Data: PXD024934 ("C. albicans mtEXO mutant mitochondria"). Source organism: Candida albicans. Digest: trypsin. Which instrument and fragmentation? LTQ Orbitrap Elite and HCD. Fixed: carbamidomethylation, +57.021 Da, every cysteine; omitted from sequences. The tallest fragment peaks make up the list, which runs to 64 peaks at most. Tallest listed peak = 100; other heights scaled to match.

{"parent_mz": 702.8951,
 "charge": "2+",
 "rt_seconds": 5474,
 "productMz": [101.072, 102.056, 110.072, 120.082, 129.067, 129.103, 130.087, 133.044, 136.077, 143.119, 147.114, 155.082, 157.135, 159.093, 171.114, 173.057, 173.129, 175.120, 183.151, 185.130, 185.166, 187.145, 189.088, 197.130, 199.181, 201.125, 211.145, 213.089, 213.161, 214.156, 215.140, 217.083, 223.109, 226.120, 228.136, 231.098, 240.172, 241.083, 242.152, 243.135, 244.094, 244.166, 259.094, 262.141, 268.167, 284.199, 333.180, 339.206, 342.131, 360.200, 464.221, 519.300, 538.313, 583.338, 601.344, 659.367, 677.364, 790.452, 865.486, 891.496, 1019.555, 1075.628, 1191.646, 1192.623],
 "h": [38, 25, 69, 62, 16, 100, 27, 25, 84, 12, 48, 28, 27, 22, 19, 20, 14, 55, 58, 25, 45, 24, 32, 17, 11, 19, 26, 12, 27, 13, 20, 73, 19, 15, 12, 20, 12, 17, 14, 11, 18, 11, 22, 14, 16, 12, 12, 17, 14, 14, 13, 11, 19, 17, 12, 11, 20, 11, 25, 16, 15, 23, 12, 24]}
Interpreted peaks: y1+ (147.114), y7+ (865.486), y9+ (1075.628), y9++ (538.313), y11++ (659.367), b2+ (217.083), y1-H2O+ (129.103), y1-NH3+ (130.087), a2+ (189.088), Q immonium (101.072), E immonium (102.056), Y immonium (136.077)
Peptide matches: {"SELPISNQIYIK": "90%"}
PTMs: none
Elemental formula: C64H105N15O20
Precursor mass error: +6.8 ppm
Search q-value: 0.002
Protein: YMC020W-like alpha/beta hydrolase domain-containing protein (CAALFM_C306290WA, A0A1D8PKG8)
Residues whose order the peaks leave open: P4-I5, S6-I11